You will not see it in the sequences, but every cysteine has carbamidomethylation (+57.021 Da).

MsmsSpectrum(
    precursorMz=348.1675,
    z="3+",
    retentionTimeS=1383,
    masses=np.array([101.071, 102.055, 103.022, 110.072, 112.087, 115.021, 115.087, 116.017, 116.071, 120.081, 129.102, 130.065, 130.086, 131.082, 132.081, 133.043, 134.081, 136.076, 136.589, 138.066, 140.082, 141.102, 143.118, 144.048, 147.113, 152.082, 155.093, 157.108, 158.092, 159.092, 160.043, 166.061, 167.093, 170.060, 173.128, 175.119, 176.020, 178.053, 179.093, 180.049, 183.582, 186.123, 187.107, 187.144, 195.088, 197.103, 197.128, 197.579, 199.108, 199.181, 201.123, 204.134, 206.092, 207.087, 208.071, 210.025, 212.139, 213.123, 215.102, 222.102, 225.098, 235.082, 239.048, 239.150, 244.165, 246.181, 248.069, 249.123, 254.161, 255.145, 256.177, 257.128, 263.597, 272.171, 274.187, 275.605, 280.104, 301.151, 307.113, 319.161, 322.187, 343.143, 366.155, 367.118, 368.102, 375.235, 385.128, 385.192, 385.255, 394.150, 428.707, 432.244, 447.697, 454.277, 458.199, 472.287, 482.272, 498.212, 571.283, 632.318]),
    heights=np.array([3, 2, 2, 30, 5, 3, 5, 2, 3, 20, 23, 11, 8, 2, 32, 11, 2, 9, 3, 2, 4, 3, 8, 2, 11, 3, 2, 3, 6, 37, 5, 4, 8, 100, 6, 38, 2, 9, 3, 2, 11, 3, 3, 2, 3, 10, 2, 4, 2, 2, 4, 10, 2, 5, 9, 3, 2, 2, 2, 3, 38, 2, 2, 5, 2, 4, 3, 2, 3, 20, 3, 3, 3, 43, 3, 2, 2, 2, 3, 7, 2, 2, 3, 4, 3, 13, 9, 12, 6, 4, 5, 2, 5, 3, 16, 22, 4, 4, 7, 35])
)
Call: WSHCSIPR
Match probability: 0.99
Molecular formula: C45H67N15O12S | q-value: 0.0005 | Neutral mass: 1041.481 Da
Fragment assignments:
110.072,Imm-H
112.087,Imm-R-17
133.043,Imm-C(cam)
136.589,y2^2+
157.108,y1-18
158.092,y1-17
159.092,Imm-W
175.119,y1
206.092,b3^2+
254.161,y2-18
255.145,y2-17
257.128,y6^3+
272.171,y2
367.118,int. SHC-18
385.128,int. SHC
385.192,y6^2+
385.255,y3
428.707,y7^2+
454.277,y4-18
472.287,y4
498.212,int. HCSI
632.318,y5

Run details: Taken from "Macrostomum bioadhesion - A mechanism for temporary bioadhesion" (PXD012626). In terms of species, the sample is from Macrostomum lignano. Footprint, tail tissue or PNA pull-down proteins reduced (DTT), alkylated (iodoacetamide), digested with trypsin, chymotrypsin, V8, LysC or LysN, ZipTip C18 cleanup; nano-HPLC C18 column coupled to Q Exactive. Recorded for this sample: strain: DV1; material: adhesive footprints. Digest: trypsin. Fragmentation: HCD; instrument: Q Exactive.